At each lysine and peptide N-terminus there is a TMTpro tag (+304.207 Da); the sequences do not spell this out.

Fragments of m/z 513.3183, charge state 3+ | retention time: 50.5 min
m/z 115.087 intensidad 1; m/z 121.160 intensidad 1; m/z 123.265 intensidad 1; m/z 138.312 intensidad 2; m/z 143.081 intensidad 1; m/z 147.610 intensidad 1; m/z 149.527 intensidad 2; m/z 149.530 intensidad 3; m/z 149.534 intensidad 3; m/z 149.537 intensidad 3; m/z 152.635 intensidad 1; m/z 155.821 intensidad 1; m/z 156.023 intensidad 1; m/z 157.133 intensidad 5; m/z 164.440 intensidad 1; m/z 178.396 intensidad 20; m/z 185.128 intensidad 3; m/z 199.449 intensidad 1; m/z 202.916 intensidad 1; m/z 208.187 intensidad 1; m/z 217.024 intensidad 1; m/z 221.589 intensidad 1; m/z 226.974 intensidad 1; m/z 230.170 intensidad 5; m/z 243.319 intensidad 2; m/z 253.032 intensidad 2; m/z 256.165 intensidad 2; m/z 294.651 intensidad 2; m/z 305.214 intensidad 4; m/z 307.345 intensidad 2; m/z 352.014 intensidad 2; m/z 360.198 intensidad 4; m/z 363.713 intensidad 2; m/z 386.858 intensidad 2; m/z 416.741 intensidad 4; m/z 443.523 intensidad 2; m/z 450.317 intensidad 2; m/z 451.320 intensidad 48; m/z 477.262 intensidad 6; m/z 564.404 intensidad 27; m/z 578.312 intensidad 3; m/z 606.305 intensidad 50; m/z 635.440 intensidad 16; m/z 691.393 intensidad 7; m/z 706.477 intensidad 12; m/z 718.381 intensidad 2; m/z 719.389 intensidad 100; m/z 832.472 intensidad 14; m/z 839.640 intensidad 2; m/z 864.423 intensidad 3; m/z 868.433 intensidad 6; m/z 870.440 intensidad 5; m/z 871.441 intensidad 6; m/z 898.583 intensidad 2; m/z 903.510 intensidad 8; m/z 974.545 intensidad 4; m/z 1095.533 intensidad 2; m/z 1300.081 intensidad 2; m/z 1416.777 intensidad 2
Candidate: GDELLAALK - 99%
Modified residues: only the fixed ones
Calculated monoisotopic mass: 1536.9372 Da
Precursor mass error: -2.7 ppm
Backbone bonds with an ion: 7 of 8
Protein's organism: Saccharomyces cerevisiae
Neutral mass: 1536.933 Da
Peak labels: int AA-CO 115.087 | int AA 143.081 | int LA-CO 157.133 | int LA 185.128 | int LAA 256.165 | tag ion 305.214 | y1 451.320 | b2 477.262 | y2 564.404 | a3 578.312 | b3 606.305 | y3 635.440 | a4 691.393 | y4 706.477 | b4 719.389 | b5 832.472 | b6 903.510 | b7 974.545

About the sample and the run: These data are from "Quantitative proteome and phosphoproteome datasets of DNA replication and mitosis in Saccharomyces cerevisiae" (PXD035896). Sample origin: Saccharomyces cerevisiae. Cells harvested by centrifugation, rinsed with 20% TCA, digested, TMT-labelled and multiplexed; proteome and phosphopeptide-enriched fractions analysed on Orbitrap Fusion Lumos and Orbitrap Eclipse. The sample: strain: W303; material: cells; genotype: wild type; medium: YEPD (yeast extract, peptone, glucose); method: TMT isobaric labelling. The enzyme used for digestion was trypsin. For these spectra the fragmentation method was HCD.